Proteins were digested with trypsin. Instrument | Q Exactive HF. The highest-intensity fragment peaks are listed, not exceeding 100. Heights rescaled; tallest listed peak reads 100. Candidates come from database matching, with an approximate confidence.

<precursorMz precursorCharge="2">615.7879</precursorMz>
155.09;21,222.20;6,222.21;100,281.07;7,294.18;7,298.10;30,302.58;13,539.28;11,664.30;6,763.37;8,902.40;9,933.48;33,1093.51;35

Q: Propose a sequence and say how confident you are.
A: HC(+57.02)GISHTGSFK
Certainty: 0.99

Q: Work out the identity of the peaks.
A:
* 294.18 = y2
* 298.10 = b2
* 539.28 = y5
* 763.37 = y7
* 933.48 = y9
* 1093.51 = y10

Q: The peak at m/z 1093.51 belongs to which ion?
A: The identity of the m/z 1093.51 peak is y10: the last 10 residues (CGISHTGSFK), charge 1+.

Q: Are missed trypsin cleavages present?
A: It has none.